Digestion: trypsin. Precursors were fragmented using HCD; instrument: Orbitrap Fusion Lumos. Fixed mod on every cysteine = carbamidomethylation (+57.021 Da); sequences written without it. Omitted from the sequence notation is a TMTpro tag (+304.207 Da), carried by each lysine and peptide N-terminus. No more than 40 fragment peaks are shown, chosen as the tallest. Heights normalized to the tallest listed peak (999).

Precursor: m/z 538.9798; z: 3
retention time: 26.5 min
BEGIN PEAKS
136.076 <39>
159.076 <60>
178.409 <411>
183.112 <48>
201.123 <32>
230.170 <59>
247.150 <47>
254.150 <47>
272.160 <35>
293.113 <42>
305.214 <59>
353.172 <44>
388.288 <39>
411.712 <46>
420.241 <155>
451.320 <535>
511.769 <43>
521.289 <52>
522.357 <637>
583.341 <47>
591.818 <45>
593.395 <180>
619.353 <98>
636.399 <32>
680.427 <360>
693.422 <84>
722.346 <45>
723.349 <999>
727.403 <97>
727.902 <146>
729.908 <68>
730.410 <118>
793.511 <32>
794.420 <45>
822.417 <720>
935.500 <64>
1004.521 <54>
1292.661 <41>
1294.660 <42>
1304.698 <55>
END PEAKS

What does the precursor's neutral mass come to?
1613.918 Da, which is the difference m/z − 1.00728 multiplied by 3.

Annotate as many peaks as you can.
451.32 -> y1 +K | 522.36 -> y2 +A | 593.40 -> y3 +A | 680.43 -> y4 +S | 793.51 -> y5 +I | 420.24 -> b1 +N(deam) | 521.29 -> b2 +T | 723.35 -> b4 +SD | 822.42 -> b5 +V | 935.50 -> b6 +I | 1004.52 -> b7-H2O | 794.42 -> a5 | 159.08 -> internal SA | 183.11 -> internal IS-H2O | 201.12 -> internal IS | 254.15 -> internal ISA-H2O | 272.16 -> internal ISA | 305.21 -> whole tag

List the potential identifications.
N(deam)TSDVISAAK
How sure: 99%
Other possibilities: none

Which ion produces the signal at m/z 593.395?
The ion y3 accounts for m/z 593.395: the last 3 residues (AAK), charge 1+.

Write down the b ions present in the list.
b1, b2, b4, b5 and b6.

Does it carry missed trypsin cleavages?
No missed cleavages.